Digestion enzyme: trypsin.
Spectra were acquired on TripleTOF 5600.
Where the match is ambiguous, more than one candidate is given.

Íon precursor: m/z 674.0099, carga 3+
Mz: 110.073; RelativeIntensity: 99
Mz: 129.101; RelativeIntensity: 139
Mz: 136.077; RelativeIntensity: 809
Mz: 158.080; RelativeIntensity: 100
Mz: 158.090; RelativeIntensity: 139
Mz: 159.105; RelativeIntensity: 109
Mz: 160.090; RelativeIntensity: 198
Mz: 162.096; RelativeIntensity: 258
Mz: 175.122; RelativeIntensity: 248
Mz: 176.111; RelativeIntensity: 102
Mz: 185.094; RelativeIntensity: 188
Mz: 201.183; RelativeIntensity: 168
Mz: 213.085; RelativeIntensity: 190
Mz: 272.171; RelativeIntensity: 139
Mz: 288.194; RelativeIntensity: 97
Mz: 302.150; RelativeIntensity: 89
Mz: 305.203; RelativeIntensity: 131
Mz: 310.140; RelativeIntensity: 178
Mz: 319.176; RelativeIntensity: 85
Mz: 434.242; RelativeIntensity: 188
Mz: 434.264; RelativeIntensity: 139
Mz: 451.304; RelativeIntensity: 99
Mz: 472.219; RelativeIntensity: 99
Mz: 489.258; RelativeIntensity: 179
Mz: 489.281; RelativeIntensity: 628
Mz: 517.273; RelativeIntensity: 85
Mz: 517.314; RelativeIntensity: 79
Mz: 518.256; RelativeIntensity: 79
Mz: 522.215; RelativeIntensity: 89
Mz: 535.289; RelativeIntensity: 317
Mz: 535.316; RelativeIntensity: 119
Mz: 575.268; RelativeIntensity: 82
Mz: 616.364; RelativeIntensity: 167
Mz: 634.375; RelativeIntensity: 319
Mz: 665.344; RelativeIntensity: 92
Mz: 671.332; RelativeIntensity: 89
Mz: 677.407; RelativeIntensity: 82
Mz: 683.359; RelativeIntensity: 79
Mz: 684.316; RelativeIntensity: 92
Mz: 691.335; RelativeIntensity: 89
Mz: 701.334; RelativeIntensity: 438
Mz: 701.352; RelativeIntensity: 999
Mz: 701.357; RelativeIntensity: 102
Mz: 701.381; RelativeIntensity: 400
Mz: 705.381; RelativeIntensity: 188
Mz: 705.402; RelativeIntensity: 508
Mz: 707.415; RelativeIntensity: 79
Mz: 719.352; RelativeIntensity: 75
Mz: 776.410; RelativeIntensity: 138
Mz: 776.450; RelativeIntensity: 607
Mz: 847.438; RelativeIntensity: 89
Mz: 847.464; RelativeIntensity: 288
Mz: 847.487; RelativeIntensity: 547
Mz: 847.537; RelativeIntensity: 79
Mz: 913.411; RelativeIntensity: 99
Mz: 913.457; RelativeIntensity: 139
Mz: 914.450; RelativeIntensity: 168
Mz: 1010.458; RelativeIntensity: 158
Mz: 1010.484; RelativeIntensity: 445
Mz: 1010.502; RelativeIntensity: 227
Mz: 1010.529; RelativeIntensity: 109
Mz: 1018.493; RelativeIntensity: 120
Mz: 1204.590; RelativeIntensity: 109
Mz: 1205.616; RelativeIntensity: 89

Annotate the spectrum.
y_1 (175.122) | y_3 (319.176) | y_3^2 (160.090) | y_5 (489.281) | y_7 (701.357) | y_10 (1010.484) | b_3 (634.375) | b_4 (705.402) | b_5 (776.450) | b_6 (847.487) | b_7 (1010.529) | y_1-NH3 (158.090) | y_3-NH3 (302.150) | y_7-H2O (683.359) | b_3-H2O (616.364) | int. PPD (310.140) | immonium Y (136.077)

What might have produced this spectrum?
(+304.21)-ETVAAAYPPDPDGISGR - firm

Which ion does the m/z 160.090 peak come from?
m/z 160.090 is identified as y_3^2, representing the last 3 residues (SGR), charge 2+.

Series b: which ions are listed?
b3, b4, b5, b6 and b7.

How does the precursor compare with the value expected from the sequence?
Taking 674.0145 as the calculated m/z, the error equals -6.8 ppm.